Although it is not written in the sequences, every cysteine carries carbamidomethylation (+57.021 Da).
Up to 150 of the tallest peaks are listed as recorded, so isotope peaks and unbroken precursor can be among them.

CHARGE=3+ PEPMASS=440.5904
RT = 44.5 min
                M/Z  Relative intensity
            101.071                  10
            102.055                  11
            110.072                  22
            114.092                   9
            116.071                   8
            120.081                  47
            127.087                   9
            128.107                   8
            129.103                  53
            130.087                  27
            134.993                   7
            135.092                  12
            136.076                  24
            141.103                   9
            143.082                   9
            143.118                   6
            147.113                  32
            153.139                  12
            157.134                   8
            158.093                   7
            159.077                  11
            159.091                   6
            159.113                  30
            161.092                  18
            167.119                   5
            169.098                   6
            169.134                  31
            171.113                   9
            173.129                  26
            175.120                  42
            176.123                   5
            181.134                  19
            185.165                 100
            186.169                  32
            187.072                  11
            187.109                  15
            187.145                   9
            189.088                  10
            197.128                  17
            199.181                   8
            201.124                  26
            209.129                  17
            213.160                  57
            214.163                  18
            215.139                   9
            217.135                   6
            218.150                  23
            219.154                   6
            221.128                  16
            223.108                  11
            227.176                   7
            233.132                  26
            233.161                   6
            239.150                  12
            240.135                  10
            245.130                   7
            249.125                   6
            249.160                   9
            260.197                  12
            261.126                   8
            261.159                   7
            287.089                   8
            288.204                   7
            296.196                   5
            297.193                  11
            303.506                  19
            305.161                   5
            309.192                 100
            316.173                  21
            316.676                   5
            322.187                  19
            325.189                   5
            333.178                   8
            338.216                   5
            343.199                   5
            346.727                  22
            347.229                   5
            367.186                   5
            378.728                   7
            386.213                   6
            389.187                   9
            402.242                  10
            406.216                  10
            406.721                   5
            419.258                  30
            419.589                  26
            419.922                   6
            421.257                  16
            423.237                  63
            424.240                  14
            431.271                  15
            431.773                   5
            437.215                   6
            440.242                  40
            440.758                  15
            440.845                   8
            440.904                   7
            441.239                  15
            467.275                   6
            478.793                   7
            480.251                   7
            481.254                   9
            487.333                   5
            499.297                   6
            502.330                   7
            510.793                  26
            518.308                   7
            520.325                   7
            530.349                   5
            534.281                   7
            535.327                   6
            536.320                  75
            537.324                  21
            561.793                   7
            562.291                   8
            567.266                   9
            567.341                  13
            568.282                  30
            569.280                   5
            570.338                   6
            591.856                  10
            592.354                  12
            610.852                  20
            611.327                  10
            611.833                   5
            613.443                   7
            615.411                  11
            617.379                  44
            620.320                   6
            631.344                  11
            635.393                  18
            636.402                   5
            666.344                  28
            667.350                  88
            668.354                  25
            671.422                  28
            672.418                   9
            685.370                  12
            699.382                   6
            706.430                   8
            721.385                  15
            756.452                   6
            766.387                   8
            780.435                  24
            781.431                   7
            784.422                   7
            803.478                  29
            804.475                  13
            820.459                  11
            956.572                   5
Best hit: M(ox)LQKPAVLTFR
Confidence: firm
Modifications: oxidation on M1
Elemental formula: C60H102N16O15S
Calculated mass: 1318.7431 Da
Mass error: +4.7 ppm
Matched intensity: 34%
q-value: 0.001
Order not fixed by the main ion series: M1-L2
Peak identities:
Imm-Q: 101.071
Imm-F: 120.081
y1-NH3: 158.093
y1: 175.120
y1 iso1: 176.123
b2-CH4SO: 197.128
a2: 233.132
b2: 261.126
int KPA: 297.193
y2-NH3: 305.161
y5-H2O++: 309.192
y2: 322.187
b3-CH4SO: 325.189
b3: 389.187
y7++: 402.242
precursor-CH4SO+++: 419.258
precursor-CH4SO+++ iso1: 419.589
precursor-CH4SO+++ iso2: 419.922
y3: 423.237
y3 iso1: 424.240
y4-H2O: 518.308
y4: 536.320
y4 iso1: 537.324
y5-H2O: 617.379
y5: 635.393
y5 iso1: 636.402
b6-H2O: 667.350
b6-H2O iso1: 668.354
b6: 685.370
y6: 706.430
y7: 803.478
y7 iso1: 804.475

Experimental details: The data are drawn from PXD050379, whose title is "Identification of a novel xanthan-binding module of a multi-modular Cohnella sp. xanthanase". The sample was prepared from Cohnella sp. Recorded for this sample: strain: 56 VKM B-36720; genome: JAZDQE000000000; material: culture supernatant (secretome); extract: in-gel tryptic digest. Digestion enzyme: trypsin. MS instrument: Q Exactive HF | fragmentation: HCD.